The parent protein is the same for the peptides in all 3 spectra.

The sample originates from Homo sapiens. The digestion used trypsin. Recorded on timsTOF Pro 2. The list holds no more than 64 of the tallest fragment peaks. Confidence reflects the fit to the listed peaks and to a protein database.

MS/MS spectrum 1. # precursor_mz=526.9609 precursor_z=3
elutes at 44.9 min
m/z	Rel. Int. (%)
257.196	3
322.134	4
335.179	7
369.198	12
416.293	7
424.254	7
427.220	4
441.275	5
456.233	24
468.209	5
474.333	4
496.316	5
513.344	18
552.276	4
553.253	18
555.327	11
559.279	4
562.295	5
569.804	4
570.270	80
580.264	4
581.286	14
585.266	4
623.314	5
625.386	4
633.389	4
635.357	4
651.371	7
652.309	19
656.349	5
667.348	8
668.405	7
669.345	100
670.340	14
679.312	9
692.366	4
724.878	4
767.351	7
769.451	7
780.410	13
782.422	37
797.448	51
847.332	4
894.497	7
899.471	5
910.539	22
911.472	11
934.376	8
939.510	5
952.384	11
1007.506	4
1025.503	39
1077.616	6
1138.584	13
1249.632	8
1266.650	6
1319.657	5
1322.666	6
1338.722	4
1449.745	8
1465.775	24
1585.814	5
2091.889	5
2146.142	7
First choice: LKAQLNELVNSHGR (secure)
Ion assignments:
369.198  y3
456.233  y4
570.270  y5
669.345  y6
335.179  y6++
782.422  y7
911.472  y8
1025.503  y9
1138.584  y10
569.804  y10++
1266.650  y11
1465.775  y13
441.275  b4
668.405  b6
797.448  b7
910.539  b8
553.253  y5-NH3
652.309  y6-NH3
1007.506  y9-H2O
1249.632  y11-NH3
1319.657  y12-H2O
724.878  y13-NH3++
424.254  b4-NH3
651.371  b6-NH3
780.410  b7-NH3
769.451  a7

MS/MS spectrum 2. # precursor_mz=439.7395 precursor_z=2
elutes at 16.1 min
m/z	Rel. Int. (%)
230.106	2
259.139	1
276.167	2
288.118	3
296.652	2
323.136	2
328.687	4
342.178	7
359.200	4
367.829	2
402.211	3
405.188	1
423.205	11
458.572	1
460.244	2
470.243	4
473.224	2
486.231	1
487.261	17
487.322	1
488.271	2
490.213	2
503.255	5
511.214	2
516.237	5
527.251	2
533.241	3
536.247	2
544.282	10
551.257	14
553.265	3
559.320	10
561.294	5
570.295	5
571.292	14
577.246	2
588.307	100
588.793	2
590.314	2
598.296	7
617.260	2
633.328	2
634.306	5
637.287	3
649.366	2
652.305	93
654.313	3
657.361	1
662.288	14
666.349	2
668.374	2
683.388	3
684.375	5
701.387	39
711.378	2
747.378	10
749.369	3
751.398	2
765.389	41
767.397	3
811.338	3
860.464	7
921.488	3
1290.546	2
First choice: LLTQM(ox)TR (secure)
Ion assignments:
276.167  y2
423.205  y3
551.257  y4
652.305  y5
765.389  y6
259.139  y2-NH3
359.200  y3-CH4SO
405.188  y3-H2O
487.261  y4-CH4SO
533.241  y4-H2O
588.307  y5-CH4SO
701.387  y6-CH4SO
747.378  y6-H2O

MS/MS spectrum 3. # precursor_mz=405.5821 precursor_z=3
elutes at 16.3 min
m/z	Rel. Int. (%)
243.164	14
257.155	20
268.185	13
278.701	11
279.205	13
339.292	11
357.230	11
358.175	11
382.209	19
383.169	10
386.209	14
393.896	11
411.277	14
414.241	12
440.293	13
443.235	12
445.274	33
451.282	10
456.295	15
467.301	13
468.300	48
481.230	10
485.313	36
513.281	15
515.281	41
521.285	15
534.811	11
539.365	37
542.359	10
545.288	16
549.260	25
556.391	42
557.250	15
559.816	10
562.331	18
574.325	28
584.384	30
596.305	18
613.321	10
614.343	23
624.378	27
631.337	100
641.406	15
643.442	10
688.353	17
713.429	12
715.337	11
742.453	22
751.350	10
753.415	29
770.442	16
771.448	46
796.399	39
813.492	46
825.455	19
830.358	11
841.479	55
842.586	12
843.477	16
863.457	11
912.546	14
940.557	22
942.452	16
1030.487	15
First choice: KRLSVGEAVQK (probable)
Ion assignments:
445.274  y4
574.325  y5
631.337  y6
485.313  b4
243.164  b4++
584.384  b5
641.406  b6
770.442  b7
841.479  b8
940.557  b9
534.811  b10++
613.321  y6-H2O
467.301  b4-H2O
468.300  b4-NH3
624.378  b6-NH3
753.415  b7-NH3
556.391  a5
742.453  a7
813.492  a8

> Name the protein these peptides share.
Envoplakin (EVPL, Q92817).